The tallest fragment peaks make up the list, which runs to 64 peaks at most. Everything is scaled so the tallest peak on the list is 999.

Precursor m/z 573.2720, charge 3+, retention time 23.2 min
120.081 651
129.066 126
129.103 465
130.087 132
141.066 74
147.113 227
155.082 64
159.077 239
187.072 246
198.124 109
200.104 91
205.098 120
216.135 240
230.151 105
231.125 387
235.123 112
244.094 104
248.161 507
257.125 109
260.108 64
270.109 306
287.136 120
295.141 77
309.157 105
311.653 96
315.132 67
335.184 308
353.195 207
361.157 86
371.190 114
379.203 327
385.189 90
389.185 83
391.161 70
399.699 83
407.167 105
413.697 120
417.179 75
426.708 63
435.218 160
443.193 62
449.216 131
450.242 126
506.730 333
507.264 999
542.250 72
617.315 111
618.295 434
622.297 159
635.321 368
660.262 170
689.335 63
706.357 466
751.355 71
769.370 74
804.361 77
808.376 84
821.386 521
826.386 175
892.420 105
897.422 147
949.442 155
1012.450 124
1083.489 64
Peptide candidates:
* SKHPGDFGADAQGAMTK (0.99)
Elemental formula: C72H112N22O25S
Calculated mass: 1716.7890 Da
Share of listed intensity explained: 87%
Backbone bonds with an ion: 13 of 16
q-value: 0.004
Observed mass: 1716.794 Da
Order not shown by the fragments: S1-K2, Q12-A14
Peak labels: 120.08 = imm. F, 129.07 = internal-GA, 129.10 = y1-H2O, 130.09 = y1-NH3, 147.11 = y1, 155.08 = internal-PG, 159.08 = internal-AD-CO, 187.07 = internal-AD, 198.12 = b2-H2O, 200.10 = internal-AQ, 205.10 = internal-FG, 216.14 = b2, 230.15 = y2-H2O, 244.09 = internal-GAD, 248.16 = y2, 257.13 = internal-AQG, 260.11 = internal-GAM, 270.11 = internal-PGD, 309.16 = y6-H2O(2+), 311.65 = b6(2+), 315.13 = internal-DAQ, 335.18 = b3-H2O, 353.20 = b3, 361.16 = internal-GAMT, 379.20 = y3, 385.19 = b7(2+), 391.16 = internal-DFGA, 407.17 = internal-HPGD, 413.70 = b8(2+), 417.18 = internal-PGDF, 449.22 = b9(2+), 450.24 = b4, 506.73 = b10(2+), 507.26 = b5, 542.25 = b11(2+), 617.32 = y6-H2O, 618.30 = y6-NH3, 622.30 = b6, 635.32 = y6, 689.34 = y7-NH3, 706.36 = y7, 751.36 = b7-H2O, 769.37 = b7, 804.36 = y8-NH3, 808.38 = b8-H2O, 821.39 = y8, 826.39 = b8, 892.42 = y9, 897.42 = b9, 949.44 = y10, 1012.45 = b10, 1083.49 = b11

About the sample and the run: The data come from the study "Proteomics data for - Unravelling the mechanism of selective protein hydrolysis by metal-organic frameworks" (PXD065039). The sample is from Bos taurus. Experimental condition: material: purified myoglobin; treatment: UiO-66 hydrolysis. Digestion: trypsin. Mass spectrometer used: Q Exactive HF.